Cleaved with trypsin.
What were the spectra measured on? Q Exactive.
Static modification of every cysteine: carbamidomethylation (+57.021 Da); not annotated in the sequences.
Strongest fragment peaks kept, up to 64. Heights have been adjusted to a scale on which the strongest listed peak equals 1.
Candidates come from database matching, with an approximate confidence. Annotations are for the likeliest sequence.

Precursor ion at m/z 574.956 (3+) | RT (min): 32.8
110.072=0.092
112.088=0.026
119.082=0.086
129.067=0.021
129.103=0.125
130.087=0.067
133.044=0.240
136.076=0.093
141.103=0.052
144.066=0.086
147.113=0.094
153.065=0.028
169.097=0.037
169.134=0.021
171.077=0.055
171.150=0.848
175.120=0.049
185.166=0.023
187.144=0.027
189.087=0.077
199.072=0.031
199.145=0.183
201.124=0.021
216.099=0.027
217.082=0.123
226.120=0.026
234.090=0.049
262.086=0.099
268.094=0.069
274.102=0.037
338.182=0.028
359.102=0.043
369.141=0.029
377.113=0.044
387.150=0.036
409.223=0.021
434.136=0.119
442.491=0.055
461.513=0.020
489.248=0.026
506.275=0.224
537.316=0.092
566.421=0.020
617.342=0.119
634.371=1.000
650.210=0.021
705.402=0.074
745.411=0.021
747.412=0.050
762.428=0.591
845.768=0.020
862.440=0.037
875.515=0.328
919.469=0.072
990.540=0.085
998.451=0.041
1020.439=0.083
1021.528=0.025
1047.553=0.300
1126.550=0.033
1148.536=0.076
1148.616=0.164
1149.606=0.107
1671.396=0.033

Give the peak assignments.
147.113 y1; 537.316 y4; 634.371 y5; 705.402 y6; 762.428 y7; 875.515 y8; 990.540 y9; 1047.553 y10; 1148.616 y11; 199.145 b2; 129.103 y1-H2O; 130.087 y1-NH3; 617.342 y5-NH3; 745.411 y7-NH3; 171.150 a2; 129.067 GA internal; 141.103 AP-CO internal; 169.097 AP internal; 189.087 DT-CO internal; 199.072 DT-H2O internal; 217.082 DT internal; 226.120 GAP internal; 234.090 TC-CO internal; 262.086 TC internal; 274.102 TGD internal; 359.102 DTC-H2O internal; 377.113 DTC internal; 434.136 CTGD internal; 112.088 Imm-R-NH3; 133.044 Imm-C(cam); 136.076 Imm-Y

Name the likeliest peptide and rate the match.
VVDTCTGDLGAPAYRK - 99%

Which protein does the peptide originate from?
Serine--tRNA ligase (serS, A0A0B7GRK3, Treponema phagedenis), residues 321 to 336; number of other genes with the same peptide: 4.

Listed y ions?
y1, y4, y5, y6, y7, y8, y9, y10 and y11.

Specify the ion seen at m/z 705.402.
You are looking at y6 at m/z 705.402, which corresponds to the last 6 residues (APAYRK), charge 1+.